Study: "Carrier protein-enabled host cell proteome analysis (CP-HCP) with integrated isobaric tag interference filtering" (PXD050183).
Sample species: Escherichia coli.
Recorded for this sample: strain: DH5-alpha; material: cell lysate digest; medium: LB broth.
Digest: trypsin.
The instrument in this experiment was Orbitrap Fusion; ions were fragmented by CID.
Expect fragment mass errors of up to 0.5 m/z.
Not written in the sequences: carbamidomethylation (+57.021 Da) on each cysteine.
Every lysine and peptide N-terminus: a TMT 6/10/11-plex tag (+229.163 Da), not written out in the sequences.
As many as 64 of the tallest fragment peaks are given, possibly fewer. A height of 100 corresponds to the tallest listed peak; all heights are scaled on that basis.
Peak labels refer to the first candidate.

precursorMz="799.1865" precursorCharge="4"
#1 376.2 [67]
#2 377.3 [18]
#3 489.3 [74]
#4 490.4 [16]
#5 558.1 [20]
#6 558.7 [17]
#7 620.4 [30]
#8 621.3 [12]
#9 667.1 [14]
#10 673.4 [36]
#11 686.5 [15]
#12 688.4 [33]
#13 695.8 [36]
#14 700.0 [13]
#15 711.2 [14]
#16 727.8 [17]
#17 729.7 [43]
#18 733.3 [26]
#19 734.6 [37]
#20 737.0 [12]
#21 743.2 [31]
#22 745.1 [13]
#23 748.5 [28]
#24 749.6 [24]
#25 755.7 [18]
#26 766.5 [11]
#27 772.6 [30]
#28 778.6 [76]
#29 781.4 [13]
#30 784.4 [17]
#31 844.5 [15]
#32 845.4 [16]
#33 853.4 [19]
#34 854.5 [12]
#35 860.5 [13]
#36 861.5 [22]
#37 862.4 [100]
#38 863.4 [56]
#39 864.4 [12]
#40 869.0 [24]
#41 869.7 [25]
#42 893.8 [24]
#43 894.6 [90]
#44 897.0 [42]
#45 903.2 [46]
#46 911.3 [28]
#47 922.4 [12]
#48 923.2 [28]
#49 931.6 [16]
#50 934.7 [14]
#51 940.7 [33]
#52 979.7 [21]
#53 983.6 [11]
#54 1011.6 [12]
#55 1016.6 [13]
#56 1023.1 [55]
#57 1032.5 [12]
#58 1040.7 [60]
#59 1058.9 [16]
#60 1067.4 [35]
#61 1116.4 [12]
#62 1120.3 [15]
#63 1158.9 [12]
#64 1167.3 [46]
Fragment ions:
| m/z | ion |
|---|---|
| 376.2 | y1 +K |
| 489.3 | y2 +L |
| 620.4 | y3 +M |
| 748.5 | y4 +Q |
| 861.5 | y5 +L |
| 667.1 | y10^2+ |
| 745.1 | y12^2+ +VG |
| 869.0 | y14^2+ +FT |
| 733.3 | b5 |
| 862.4 | b6 +E |
| 1016.6 | b8 +PG |
| 853.4 | b14^2+ |
| 903.2 | b15^2+ +V |
| 931.6 | b16^2+ +G |
| 1067.4 | b19^2+ +TVA |
| 1167.3 | b21^2+ +SI |
| 922.4 | b16-H2O^2+ |
| 844.5 | y5-NH3 or b14-H2O^2+ |
| 377.3 | y1 isotope |
| 490.4 | y2 isotope |
| 621.3 | y3 isotope |
| 863.4 | b6 isotope |
ID: EASTDEPGVNDLFTVGTVASILQMLK [90%]
Molecular formula: C135[13C]8H235N31[15N]2O46S
Theoretical neutral mass: 3192.6994 Da
Error: +5.5 ppm
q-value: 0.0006
Species: Escherichia coli
Order not shown by the fragments: E1-D5, P7-G8, V9-L12, F13-T14, T17-A19, S20-I21